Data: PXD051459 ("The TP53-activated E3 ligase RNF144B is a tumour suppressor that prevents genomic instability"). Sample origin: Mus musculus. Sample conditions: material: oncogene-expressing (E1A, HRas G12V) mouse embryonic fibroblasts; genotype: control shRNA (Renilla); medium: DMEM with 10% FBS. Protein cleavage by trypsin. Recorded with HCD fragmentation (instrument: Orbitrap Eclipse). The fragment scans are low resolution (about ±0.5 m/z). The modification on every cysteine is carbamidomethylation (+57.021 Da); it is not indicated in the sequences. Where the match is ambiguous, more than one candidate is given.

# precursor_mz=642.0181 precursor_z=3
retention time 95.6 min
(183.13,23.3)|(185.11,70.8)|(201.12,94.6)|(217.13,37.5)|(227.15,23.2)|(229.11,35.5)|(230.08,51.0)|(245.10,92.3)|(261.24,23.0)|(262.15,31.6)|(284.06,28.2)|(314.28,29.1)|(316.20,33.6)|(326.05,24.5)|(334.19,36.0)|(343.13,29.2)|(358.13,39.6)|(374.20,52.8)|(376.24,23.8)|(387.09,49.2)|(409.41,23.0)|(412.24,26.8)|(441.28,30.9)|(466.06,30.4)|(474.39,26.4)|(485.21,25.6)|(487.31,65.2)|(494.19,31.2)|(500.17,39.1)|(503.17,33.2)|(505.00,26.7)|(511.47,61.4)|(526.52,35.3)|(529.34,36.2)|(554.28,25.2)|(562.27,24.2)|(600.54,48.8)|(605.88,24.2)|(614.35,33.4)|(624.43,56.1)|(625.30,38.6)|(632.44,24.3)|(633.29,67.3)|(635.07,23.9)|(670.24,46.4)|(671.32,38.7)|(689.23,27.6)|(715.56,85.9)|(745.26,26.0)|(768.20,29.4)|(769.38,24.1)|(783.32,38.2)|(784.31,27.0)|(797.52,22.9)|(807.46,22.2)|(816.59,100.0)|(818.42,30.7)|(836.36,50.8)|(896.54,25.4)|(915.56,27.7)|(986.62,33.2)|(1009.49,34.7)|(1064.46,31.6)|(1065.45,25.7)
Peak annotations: 374.20 = y3; 487.31 = y4; 600.54 = y5; 715.56 = y6; 816.59 = y7; 915.56 = y8; 986.62 = y9; 494.19 = y9++; 529.34 = y10++; 185.11 = b2; 314.28 = b3; 1009.49 = b10
Candidate sequences:
1) AIEPLDDIAAVTDILAQR - 99%
Mods: none; Theoretical neutral mass: 1923.0313 Da; Error: +0.6 ppm; Explained intensity: 25%; Bond coverage: 10 of 17; From protein: Rhotekin (Rtkn, Q8C6B2); Location: 454-471; Taxon: Mus musculus; Measured neutral mass: 1923.032 Da; Peptide ends: one end was not made by the enzyme; Order not fixed by the main ion series: A1-I2, P4-I8, A16-R18